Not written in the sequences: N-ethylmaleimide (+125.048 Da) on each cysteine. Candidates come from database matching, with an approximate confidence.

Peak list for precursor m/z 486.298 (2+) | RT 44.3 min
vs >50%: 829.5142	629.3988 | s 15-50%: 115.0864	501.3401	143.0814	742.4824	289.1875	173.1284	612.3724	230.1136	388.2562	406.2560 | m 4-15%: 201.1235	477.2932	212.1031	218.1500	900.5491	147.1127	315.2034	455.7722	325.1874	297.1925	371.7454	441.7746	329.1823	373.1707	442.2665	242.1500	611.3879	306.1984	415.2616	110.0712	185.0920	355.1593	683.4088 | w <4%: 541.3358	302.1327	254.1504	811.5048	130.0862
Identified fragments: 147.1127 -> y1, 218.1500 -> y2, 289.1875 -> y3, 388.2562 -> y4, 501.3401 -> y5, 629.3988 -> y6, 315.2034 -> y6 2+, 742.4824 -> y7, 371.7454 -> y7 2+, 829.5142 -> y8, 415.2616 -> y8 2+, 900.5491 -> y9, 143.0814 -> b2, 230.1136 -> b3, 683.4088 -> b7, 130.0862 -> y1-NH3, 201.1235 -> y2-NH3, 612.3724 -> y6-NH3, 811.5048 -> y8-H2O, 406.2560 -> y8-H2O 2+, 441.7746 -> y9-H2O 2+, 442.2665 -> y9-NH3 2+, 212.1031 -> b3-H2O, 325.1874 -> b4-H2O, 115.0864 -> a2, 477.2932 -> parent-H2O 2+, 242.1500 -> int(LQ), 329.1823 -> int(SLQ)
Peptide matches:
#1 AASLQLVAAK - 99%
Mods: none
Chemical formula: C43H78N12O13
Theoretical neutral mass: 970.5811 Da
Matched intensity: 87%
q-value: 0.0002
Protein match: Midasin (FGENESH: predicted gene_6.433, A0A0K3CGH4)
Organism: Rhodotorula toruloides
Precursor neutral mass: 970.581 Da

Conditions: The study covers Yarrowia lipolytica and Rhodotorula toruloides. Conditions of this sample: strain: IFO0880; material: cells; method: label-free data-dependent acquisition, Orbitrap Fusion Lumos. Proteins were subjected to digestion with trypsin. Which fragmentation method? HCD.